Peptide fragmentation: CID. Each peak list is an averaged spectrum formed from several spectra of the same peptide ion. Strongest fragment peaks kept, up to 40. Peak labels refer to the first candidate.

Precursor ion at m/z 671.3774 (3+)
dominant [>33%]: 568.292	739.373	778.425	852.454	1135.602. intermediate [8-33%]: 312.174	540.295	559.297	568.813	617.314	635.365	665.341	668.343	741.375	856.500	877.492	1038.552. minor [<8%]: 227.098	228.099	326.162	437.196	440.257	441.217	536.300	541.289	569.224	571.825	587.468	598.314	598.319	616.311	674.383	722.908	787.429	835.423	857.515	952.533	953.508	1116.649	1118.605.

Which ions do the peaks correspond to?
312.174 y2+ +HR, 441.217 y3+ +E, 668.343 y5+ +NL, 739.373 y6+ +A, 852.454 y7+ +L, 1038.552 y9+ +SV, 1135.602 y10+ +P, 674.383 y12++ +LV, 722.908 y13++ +P, 787.429 y14++ +E, 227.098 b2+ +PE, 326.162 b3+ +V, 568.292 b5+ +LE, 665.341 b6+ +P, 778.425 b7+ +L, 877.492 b8+ +V, 835.423 y7-NH3+, 559.297 y10-H2O++, 540.295 a5+, 541.289 a5+ iso1

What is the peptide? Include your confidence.
PEVLEPLVPSVLANLEHR
ID confidence: very high, 99%
Not ruled out: none close

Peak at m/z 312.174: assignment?
m/z 312.174 = y2+; the last 2 residues (HR), charge 1+.

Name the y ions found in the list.
y2, y3, y5, y6, y7, y9, y10, y12, y13 and y14.